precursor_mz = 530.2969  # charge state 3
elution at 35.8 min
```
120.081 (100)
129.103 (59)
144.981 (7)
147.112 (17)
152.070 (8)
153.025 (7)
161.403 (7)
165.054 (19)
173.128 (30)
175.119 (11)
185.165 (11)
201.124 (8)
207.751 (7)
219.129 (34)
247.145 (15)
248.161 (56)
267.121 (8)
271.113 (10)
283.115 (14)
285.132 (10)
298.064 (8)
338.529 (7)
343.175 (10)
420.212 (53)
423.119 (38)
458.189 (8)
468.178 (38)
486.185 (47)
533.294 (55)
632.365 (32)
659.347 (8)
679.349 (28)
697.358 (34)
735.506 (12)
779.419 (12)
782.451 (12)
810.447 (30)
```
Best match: EGRPVGTIFVIGDTK [confident]
Formula: C71H117N19O22 | Calculated monoisotopic mass: 1587.8621 Da | Error: +4.3 ppm | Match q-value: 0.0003 | Neutral mass: 1587.869 Da
Peak assignments: imm. F (120.081), y1-H2O (129.103), y1 (147.112), internal-FV (247.145), y2 (248.161), b3 (343.175), y4 (420.212), y5 (533.294), y6 (632.365), b7-H2O (679.349), b7 (697.358), y7 (779.419), a8 (782.451), b8 (810.447)

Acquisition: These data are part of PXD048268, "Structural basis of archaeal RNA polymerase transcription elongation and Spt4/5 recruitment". This one is from Pyrococcus furiosus. Sample details: strain: HisOnly; material: His-tag affinity eluate from cell lysate; genotype: plasmid expressing 6xHis-tag only; treatment: pulldown bait: His-tag only (control); time: 12 hours growth; medium: half-strength SME with yeast extract, peptone, pyruvate; setting: 95 °C, anaerobic. The proteins had been digested by trypsin. Measured on Q Exactive HF.